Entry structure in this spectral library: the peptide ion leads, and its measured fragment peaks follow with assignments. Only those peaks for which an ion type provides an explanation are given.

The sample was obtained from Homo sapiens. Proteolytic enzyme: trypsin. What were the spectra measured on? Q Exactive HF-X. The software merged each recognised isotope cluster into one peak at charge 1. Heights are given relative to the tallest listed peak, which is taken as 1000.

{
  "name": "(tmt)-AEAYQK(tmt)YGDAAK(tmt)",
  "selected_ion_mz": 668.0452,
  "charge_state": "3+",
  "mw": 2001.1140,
  "mz": [2002.125, 230.171, 1484.781, 518.351, 430.251, 376.276, 690.400, 501.288, 1149.670, 853.464, 301.208, 792.411, 664.352, 1572.883, 1210.722, 1701.926, 447.314, 273.213, 1501.846, 1121.674, 1626.858, 1555.817, 402.255, 1284.739, 1312.731, 1369.755, 1338.781, 633.378, 136.076, 473.293, 764.415, 636.356],
  "abundance": [1000, 489, 283, 246, 120, 111, 106, 102, 97, 94, 72, 69, 68, 64, 56, 56, 50, 50, 43, 41, 38, 38, 34, 33, 30, 27, 26, 25, 24, 22, 19, 19],
  "annotation": ["parent", "cleaved tag", "b9", "y3", "b2", "y1", "y5", "b3", "b6", "y6", "b1", "b5", "b4", "y10", "y7", "y11", "y2", "a1", "y9", "a6", "b11", "b10", "a2", "a7", "b7", "b8", "y8", "y4", "immonium Y", "a3", "a5", "a4"]
}
Estimated probability: 0.99

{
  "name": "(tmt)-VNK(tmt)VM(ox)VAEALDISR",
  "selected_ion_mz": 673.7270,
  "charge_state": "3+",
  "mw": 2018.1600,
  "mz": [230.171, 871.616, 375.236, 175.120, 1580.948, 1281.798, 1352.837, 1056.573, 899.611, 102.055, 301.245, 800.542, 1081.718, 1152.754, 772.547, 329.240, 245.125, 158.093, 874.464, 1046.646, 973.533, 112.087, 104.053, 357.226],
  "abundance": [1000, 463, 367, 365, 281, 183, 150, 129, 128, 113, 110, 102, 100, 97, 95, 88, 73, 68, 67, 64, 56, 48, 46, 38],
  "annotation": ["cleaved tag", "a4", "y3", "y1", "b11-64", "b8-64", "b9-64", "y10-64", "b4", "immonium E", "a1", "b3", "b6-64", "b7-64", "a3", "b1", "y2-17", "y1-17", "y8", "b5", "y9", "immonium R-17", "immonium M", "y3-18"]
}
Estimated probability: 0.99

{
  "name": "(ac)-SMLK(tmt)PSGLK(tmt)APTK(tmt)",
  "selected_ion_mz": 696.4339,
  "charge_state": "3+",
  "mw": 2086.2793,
  "mz": [230.171, 2087.294, 1356.868, 731.435, 574.378, 376.277, 1442.886, 645.415, 243.081, 104.053, 703.441, 261.091, 1513.922, 1002.675, 1714.125, 783.495, 1958.250, 712.458, 1172.781, 1485.930, 1414.889, 102.055, 1827.214, 1259.811, 477.325, 374.175, 1085.625],
  "abundance": [1000, 833, 486, 296, 287, 182, 145, 140, 123, 89, 86, 85, 74, 71, 68, 62, 57, 55, 45, 41, 40, 40, 33, 31, 26, 25, 25],
  "annotation": ["cleaved tag", "parent", "y9", "b4", "y3", "y1", "b9", "y4", "b2-18", "immonium M", "a4", "b2", "b10", "y5", "y10", "int. PSGLK(tmt)A", "y12", "int. PSGLK(tmt)", "y7", "a10", "a9", "a1", "y11", "y8", "y2", "b3", "b8"]
}
Estimated probability: 0.99

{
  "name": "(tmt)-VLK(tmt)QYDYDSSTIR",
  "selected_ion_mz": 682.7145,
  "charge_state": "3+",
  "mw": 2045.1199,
  "mz": [230.171, 136.076, 175.119, 1205.733, 563.317, 1483.823, 329.240, 841.408, 301.245, 799.582, 927.643, 442.324, 158.093],
  "abundance": [1000, 669, 463, 428, 417, 287, 220, 209, 166, 120, 108, 101, 82],
  "annotation": ["cleaved tag", "immonium Y", "y1", "b6", "y5", "b8", "b1", "y7", "a1", "b3", "b4", "b2", "y1-17"]
}
Estimated probability: 0.99

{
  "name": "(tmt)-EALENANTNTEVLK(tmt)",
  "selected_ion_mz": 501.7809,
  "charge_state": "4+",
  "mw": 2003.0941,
  "mz": [376.277, 489.361, 430.251, 230.171, 543.336, 672.379, 102.055, 588.430, 786.422, 359.214, 402.256, 216.099, 857.459, 198.088, 331.219, 515.340, 158.093, 699.462, 186.088],
  "abundance": [1000, 815, 562, 540, 450, 340, 274, 255, 220, 200, 191, 155, 107, 69, 59, 59, 47, 47, 45],
  "annotation": ["y1", "y2", "b2", "cleaved tag", "b3", "b4", "immonium E", "y3", "b5", "b1", "a2", "int. NT", "b6", "int. NT-18", "a1", "a3", "int. NA-28", "y4-18", "int. NA"]
}
Estimated probability: 0.99